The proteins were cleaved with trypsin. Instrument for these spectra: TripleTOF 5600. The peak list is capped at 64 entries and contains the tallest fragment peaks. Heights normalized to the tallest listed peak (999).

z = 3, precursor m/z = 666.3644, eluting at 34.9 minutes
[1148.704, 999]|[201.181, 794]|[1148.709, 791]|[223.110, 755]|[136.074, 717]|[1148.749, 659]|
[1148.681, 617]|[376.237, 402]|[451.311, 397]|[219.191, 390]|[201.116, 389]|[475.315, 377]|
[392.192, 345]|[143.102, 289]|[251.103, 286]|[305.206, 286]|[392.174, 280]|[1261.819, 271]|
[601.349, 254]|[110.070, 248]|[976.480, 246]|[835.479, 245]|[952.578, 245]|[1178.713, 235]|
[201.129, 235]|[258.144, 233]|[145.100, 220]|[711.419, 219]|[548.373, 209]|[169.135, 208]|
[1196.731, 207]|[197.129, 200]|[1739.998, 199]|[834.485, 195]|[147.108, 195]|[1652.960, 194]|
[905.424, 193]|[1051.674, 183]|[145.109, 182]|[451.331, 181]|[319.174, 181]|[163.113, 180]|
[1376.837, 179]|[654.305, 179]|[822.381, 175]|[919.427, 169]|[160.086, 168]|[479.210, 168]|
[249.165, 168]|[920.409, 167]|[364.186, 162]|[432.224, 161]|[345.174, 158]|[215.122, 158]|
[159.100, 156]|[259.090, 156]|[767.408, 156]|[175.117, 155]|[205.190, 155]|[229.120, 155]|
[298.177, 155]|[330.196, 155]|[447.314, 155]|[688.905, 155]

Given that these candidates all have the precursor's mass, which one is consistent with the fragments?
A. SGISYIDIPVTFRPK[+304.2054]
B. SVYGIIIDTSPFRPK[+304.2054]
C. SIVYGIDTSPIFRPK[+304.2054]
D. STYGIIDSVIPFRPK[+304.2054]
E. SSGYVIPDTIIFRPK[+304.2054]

Candidate A, SGISYIDIPVTFRPK[+304.2054]. Count the b and y ions that match: 12 for A, 2 for B, 4 for C, 2 for D and 4 for E.

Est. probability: 0.99
Annotated peaks: 451.311 -> y1; 548.373 -> y2; 952.578 -> y5; 1051.674 -> y6; 1148.709 -> y7; 1261.819 -> y8; 1376.837 -> y9; 688.905 -> y9^2; 1652.960 -> y11; 1739.998 -> y12; 258.144 -> b3; 345.174 -> b4; 834.485 -> y4-NH3; 298.177 -> internal PVT; 364.186 -> internal ISY; 479.210 -> internal SYID; 601.349 -> internal PVTFR; 136.074 -> imm(Y)